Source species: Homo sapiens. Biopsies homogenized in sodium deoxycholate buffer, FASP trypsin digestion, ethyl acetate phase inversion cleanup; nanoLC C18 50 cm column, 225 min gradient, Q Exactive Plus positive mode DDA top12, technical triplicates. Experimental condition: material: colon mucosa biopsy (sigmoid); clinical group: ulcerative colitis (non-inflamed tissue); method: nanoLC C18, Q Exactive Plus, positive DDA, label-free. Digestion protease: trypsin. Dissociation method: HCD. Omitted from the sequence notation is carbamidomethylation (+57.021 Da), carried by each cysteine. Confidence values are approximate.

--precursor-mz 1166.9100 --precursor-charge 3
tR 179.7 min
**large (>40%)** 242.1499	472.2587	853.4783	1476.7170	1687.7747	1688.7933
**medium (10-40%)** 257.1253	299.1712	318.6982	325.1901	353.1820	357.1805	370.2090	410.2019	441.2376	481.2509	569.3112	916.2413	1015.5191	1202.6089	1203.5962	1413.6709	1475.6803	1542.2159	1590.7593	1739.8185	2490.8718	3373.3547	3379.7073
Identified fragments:
mz,ion
242.1499,b2
257.1253,int QQ
299.1712,int QGL
353.1820,b3-NH3
370.2090,b3
410.2019,b4-NH3
441.2376,int PLTE
472.2587,y4
853.4783,y8
1202.6089,y11
1590.7593,y14
1687.7747,y15
Call: LQQGLAANPSGYGPLTELPDWSYADGRPAPPMK with an M+1 precursor (45%) / LQQGLAAN[Deamidated]PSGYGPLTELPDWSYADGRPAPPMK (15%) / other (40%)